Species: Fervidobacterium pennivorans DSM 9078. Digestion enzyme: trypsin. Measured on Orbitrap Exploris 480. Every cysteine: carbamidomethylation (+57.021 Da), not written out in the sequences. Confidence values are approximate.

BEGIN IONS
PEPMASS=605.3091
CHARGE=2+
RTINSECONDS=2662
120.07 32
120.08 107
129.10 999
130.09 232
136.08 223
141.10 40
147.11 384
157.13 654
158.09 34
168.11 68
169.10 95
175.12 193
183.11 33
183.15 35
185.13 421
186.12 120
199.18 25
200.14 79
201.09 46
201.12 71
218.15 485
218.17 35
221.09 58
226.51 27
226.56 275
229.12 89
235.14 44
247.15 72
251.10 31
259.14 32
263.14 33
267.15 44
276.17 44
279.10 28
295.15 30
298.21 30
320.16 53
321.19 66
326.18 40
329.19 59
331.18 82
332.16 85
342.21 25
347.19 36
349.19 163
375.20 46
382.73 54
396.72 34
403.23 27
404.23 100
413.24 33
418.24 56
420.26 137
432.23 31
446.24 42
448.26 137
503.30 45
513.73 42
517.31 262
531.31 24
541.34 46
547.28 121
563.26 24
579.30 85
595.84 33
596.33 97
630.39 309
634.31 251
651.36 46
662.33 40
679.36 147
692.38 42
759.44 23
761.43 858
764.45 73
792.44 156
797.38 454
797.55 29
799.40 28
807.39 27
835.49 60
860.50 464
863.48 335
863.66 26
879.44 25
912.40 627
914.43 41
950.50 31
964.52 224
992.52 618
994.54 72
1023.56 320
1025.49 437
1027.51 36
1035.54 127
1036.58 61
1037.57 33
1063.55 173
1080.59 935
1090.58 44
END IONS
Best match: AIIDYSTARAE
Est. probability: 0.99
Molecular formula: C52H84N14O19; Calculated monoisotopic mass: 1208.6037 Da; Share of listed intensity explained: 23%; Bond coverage: 6 of 10; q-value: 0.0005; Source protein: Small ribosomal subunit protein uS3 (rpsC, H9UD91); Precursor neutral mass: 1208.604 Da; Order taken from the database: A1-I2, T7-A8, R9-E11
Peaks accounted for: [(136.08, "imm Y"), (157.13, "a2"), (185.13, "b2"), (201.09, "y2-H2O"), (298.21, "b3"), (375.20, "y3"), (413.24, "b4"), (547.28, "y5"), (634.31, "y6"), (797.38, "y7"), (912.40, "y8"), (1025.49, "y9")]